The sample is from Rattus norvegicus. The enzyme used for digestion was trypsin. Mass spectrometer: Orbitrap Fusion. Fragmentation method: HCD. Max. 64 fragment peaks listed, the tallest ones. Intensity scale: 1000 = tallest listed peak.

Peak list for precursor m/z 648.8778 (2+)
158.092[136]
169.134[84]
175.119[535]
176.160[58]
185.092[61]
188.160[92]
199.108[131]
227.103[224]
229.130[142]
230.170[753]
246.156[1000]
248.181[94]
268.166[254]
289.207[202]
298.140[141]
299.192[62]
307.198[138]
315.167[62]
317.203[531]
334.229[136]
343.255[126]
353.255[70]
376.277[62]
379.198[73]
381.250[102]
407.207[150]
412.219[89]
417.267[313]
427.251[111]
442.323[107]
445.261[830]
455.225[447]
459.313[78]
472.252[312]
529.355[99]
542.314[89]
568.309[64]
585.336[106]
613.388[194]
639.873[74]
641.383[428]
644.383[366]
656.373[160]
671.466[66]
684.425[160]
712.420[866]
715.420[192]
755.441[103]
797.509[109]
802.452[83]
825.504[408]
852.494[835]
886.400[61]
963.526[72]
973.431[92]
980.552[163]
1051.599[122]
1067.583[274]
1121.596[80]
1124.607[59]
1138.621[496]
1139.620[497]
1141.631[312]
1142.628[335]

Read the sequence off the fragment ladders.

The 2+ precursor ion, m/z 648.8778, has neutral mass 1295.741 Da.

y series, read from the C-terminus, starting from water plus a proton (19.018):
y1 175.119: +156.101 = R
y2 246.156: +71.037 = A
y4 472.252: +226.096 = possibly E + P
y5 585.336: +113.084 = L/I
y6 656.373: +71.037 = A
y7 755.441: +99.068 = V
y8 852.494: +97.053 = P
y9 980.552: +128.058 = Q
From the final y ion to the whole peptide (MH+): 316.20 = S with the terminal +229.16

Here is the b series, read from the N-terminus and starting from a proton (1.007):
b1 317.203: +316.196 = S with the terminal +229.16
b2 445.261: +128.058 = Q
b3 542.314: +97.053 = P
b4 641.383: +99.069 = V
b5 712.420: +71.037 = A
b6 825.504: +113.084 = L/I
b8 1051.599: +226.095 = possibly E + P
Step from the last b ion to MH+ less water: 227.14 = possibly A + R, or L/I + N, or Q + V

What the steps support is (+229.16)-SQPVAL<226.095>AR; they leave the rest open. Leu and Ile weigh the same, so both are written L.

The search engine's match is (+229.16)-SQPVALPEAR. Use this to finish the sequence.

PE accounts for the 226.095 gap (calc. 226.095).
Total: 1295.740 Da calculated, 1295.741 Da from the precursor.

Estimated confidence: 99%
Marked peaks:
y_1-NH3	158.09
y_1	175.12
internal-PE-CO	199.11
internal-PE	227.10
y_2-NH3	229.13
cleaved tag	230.17
y_2	246.16
internal-PVA	268.17
a_1	289.21
internal-PEA	298.14
b_1	317.20
internal-PVAL	381.25
a_2	417.27
b_2-H2O	427.25
b_2	445.26
y_4-NH3	455.23
y_4	472.25
b_3	542.31
y_5-NH3	568.31
y_5	585.34
a_4	613.39
precursor-H2O^2+	639.87
b_4	641.38
y_6	656.37
a_5	684.43
b_5	712.42
y_7	755.44
a_6	797.51
b_6	825.50
y_8	852.49
y_9-NH3	963.53
y_9	980.55
b_8	1051.60